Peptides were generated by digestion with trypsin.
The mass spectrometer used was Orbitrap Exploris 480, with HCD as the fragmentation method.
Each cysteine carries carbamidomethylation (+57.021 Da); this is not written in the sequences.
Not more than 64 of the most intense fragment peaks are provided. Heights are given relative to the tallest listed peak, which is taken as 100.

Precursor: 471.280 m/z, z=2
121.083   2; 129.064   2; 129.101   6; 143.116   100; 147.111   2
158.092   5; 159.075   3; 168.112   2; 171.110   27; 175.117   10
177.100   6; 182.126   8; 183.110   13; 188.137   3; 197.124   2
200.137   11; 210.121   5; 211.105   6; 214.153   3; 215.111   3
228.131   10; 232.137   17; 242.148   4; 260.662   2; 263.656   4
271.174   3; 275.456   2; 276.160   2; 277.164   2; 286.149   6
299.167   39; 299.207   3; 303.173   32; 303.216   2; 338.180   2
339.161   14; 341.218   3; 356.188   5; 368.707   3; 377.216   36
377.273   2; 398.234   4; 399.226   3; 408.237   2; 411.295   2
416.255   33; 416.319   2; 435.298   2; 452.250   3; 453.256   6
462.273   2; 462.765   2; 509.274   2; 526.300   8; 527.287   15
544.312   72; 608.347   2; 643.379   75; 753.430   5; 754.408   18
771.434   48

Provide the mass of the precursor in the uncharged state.
Computed: 940.545 Da. Method: (m/z − 1.00728) × 2.

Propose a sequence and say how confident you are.
GIQVQIAGR
Confidence: 99%

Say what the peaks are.
- 175.117: y1
- 232.137: y2
- 303.173: y3
- 416.255: y4
- 544.312: y5
- 643.379: y6
- 771.434: y7
- 171.110: b2
- 299.167: b3
- 398.234: b4
- 158.092: y1-NH3
- 215.111: y2-NH3
- 286.149: y3-NH3
- 399.226: y4-NH3
- 527.287: y5-NH3
- 754.408: y7-NH3
- 143.116: a2
- 271.174: a3
- 462.765: precursor-NH3^2
- 129.064: int(AG)
- 200.137: int(QV-CO)
- 214.153: int(IQ-CO)
- 228.131: int(QV)
- 242.148: int(IQ)
- 356.188: int(QVQ)